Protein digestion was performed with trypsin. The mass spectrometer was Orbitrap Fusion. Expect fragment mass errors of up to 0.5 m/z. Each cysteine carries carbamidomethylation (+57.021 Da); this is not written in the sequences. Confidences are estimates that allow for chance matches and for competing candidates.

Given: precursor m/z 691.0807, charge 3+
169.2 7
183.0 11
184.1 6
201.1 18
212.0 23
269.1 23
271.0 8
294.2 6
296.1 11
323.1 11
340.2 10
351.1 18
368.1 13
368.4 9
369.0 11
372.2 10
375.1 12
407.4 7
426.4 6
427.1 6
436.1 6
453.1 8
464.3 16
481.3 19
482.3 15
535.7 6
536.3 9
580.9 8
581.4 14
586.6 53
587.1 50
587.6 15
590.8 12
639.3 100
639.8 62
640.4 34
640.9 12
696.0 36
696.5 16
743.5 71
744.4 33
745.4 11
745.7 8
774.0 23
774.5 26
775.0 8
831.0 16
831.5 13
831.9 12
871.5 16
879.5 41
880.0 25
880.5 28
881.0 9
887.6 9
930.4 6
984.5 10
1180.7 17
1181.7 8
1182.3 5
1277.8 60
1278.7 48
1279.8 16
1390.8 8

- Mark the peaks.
  375.1 = y3 | 743.5 = y7 | 372.2 = y7++ | 871.5 = y8 | 436.1 = y8++ | 984.5 = y9 | 1180.7 = y11 | 590.8 = y11++ | 1277.8 = y12 | 639.3 = y12++ | 1390.8 = y13 | 696.0 = y13++ | 464.3 = y13+++ | 745.7 = y14++ | 774.0 = y15++ | 831.0 = y16++ | 879.5 = y17++ | 586.6 = y17+++ | 201.1 = b2 | 183.0 = b2-H2O | 296.1 = b3-H2O | 744.4 = y7 13C | 1181.7 = y11 13C | 1278.7 = y12 13C

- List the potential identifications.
  1) ISIPNGVLPPVLKPGVDISR	99%

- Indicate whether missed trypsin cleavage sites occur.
  Count: 0.